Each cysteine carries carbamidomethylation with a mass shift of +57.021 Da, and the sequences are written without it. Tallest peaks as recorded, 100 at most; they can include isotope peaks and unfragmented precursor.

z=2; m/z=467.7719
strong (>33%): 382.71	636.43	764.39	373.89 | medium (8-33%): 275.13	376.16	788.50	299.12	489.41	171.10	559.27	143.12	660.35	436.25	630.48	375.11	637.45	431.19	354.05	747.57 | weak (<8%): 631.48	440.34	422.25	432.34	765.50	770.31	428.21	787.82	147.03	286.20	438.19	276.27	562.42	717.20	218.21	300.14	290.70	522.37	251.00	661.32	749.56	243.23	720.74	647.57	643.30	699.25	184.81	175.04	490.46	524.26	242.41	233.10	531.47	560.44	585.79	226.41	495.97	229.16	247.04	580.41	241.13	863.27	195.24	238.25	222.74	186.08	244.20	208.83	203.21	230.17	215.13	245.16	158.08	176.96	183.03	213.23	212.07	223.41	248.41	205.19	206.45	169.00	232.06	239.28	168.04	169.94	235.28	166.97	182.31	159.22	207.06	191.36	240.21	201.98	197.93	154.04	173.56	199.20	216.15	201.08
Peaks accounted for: 147.03 is y1+ +K | 218.21 is y2+ +A | 275.13 is y3+ +G | 376.16 is y4+ +T | 489.41 is y5+ +I | 636.43 is y6+ +F | 764.39 is y7+ +Q | 382.71 is y7++ | 171.10 is b2+ +GI | 299.12 is b3+ +Q | 559.27 is b5+ +FI | 660.35 is b6+ +T | 788.50 is b8+ +GA | 373.89 is y7-H2O++ | 428.21 is b4-H2O+ | 643.30 is b6-NH3+ | 770.31 is b8-H2O+ | 143.12 is a2+ | 490.46 is y5+ isotope | 560.44 is b5+ isotope | 637.45 is y6+ isotope | 661.32 is b6+ isotope | 765.50 is y7+ isotope
Putative peptide: GIQFITGAK
Confidence: 0.99
Other possibilities: nothing close
Modified residues: none; Molecular formula: C43H71N11O12; Theoretical neutral mass: 933.5284 Da; Explained intensity: 75%; Backbone bonds with an ion: 7 of 8; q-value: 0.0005; Protein match: Dihydrolipoyl dehydrogenase (bfmBC, P54533); Species: Bacillus subtilis; Neutral mass: 933.529 Da; Order taken from the database: G1-I2

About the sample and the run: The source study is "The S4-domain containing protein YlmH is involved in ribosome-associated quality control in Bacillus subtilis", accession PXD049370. Biological source: Bacillus subtilis subsp. subtilis str. 168. The sample: strain: 168; material: cells; medium: LB; extract: anti-FLAG affinity pull-down, in-gel tryptic digest. Proteins were proteolysed with trypsin. Acquisition instrument: Q Exactive Plus. Low-resolution MS/MS; allow 0.5 m/z on fragment masses.